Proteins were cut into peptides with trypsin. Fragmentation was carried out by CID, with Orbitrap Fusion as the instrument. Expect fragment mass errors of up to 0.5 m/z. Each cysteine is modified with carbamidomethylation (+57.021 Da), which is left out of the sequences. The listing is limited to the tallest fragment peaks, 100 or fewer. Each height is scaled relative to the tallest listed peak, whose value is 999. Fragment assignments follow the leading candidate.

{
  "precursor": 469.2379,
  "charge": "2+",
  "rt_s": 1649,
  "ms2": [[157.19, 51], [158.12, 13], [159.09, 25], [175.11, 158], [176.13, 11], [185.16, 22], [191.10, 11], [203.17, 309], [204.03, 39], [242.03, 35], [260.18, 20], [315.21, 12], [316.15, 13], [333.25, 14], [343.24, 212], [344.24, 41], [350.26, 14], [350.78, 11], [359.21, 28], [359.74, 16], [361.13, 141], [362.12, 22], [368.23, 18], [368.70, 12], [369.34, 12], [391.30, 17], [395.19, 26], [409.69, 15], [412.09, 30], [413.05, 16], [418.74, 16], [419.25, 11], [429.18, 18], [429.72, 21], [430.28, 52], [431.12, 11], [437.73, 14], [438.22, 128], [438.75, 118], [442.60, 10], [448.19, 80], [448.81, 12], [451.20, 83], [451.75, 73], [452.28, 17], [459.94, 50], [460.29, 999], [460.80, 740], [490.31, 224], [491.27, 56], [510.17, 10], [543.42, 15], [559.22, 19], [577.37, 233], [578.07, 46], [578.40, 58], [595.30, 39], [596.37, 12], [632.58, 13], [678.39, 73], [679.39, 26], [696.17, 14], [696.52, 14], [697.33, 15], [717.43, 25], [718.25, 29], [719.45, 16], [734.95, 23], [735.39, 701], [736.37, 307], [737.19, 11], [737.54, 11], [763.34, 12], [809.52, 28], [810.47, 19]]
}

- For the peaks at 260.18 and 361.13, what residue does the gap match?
  That is a gap of 100.95, so it matches threonine (T) (residue mass 101.05).

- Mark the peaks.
  343.24 y3 | 490.31 y4 | 577.37 y5 | 678.39 y6 | 735.39 y7 | 203.17 b2 | 260.18 b3 | 361.13 b4 | 448.19 b5 | 595.30 b6 | 157.19 y1-18 | 717.43 y7-18 | 185.16 b2-18 | 430.28 b5-18 | 175.11 y1 or a2 | 460.29 parent-18(2+) | 362.12 b4+i | 431.12 b5-18+i | 491.27 y4+i | 596.37 b6+i | 679.39 y6+i | 736.37 y7+i

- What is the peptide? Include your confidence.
  TTGTSFPAR
Reliability: very high, 99%

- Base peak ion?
  m/z 460.29 is assigned as parent-18(2+), that is, the whole peptide after loss of water.

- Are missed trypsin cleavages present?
  No, none.

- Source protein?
  AAA+ ATPase domain-containing protein (AB1Y20_018915, A0AB34JR43), residues 452 to 460.

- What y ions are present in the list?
  y3, y4, y5, y6 and y7.